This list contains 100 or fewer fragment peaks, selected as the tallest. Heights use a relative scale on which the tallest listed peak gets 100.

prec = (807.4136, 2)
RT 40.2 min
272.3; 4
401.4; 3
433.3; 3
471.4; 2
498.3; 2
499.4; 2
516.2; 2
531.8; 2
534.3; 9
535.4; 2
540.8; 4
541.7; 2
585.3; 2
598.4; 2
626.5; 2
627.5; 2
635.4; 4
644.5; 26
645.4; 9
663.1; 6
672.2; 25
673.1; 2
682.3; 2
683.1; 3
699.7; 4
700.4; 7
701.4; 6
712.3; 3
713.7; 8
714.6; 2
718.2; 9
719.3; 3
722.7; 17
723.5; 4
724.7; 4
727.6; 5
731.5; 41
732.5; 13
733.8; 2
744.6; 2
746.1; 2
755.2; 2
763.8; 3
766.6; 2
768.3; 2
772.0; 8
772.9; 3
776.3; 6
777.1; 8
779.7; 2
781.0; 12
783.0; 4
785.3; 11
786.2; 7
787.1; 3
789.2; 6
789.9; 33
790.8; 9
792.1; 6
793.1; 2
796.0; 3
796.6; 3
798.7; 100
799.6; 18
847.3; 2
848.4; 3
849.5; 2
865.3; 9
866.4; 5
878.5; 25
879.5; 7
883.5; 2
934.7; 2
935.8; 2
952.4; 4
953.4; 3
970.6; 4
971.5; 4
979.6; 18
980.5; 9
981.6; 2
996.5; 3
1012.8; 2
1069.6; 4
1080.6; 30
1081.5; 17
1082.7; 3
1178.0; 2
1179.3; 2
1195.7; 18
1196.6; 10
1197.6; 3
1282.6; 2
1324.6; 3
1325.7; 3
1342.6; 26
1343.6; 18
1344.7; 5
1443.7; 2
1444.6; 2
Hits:
1) [Carbamidomethyl]-LTFDTTFSPNTGKK, 0.80
2) anything else, 0.20
Neutral mass: 1612.813 Da
Identified fragments:
272.3: b2+
401.4: b3-H2O+
433.3: y4+
516.2: b4-H2O+
534.3: b4+
535.4: b4+ iso1
540.8: y10++
598.4: y11++
635.4: b5+
644.5: y6+
645.4: y6+ iso1
672.2: y12++
718.2: b6-H2O+
719.3: b6-H2O+ iso1
722.7: y13++
731.5: y7+
732.5: y7+ iso1
798.7: precursor-H2O++
865.3: b7-H2O+
866.4: b7-H2O+ iso1
878.5: y8+
879.5: y8+ iso1
883.5: b7+
952.4: b8-H2O+
953.4: b8-H2O+ iso1
970.6: b8+
979.6: y9+
980.5: y9+ iso1
1080.6: y10+
1081.5: y10+ iso1
1195.7: y11+
1196.6: y11+ iso1
1282.6: b11+
1324.6: y12-H2O+
1342.6: y12+
1343.6: y12+ iso1
1443.7: y13+
1444.6: y13+ iso1

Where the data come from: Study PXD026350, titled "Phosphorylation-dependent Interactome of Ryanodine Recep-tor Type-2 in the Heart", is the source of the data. The sample material stems from Mus musculus. Conditions of this sample: material: heart ventricle lysate; treatment: no antibody (beads only). Digestion of the proteins employed trypsin. Spectra were recorded on LTQ Orbitrap Discovery using CID fragmentation. Expect fragment mass errors of up to 0.5 m/z.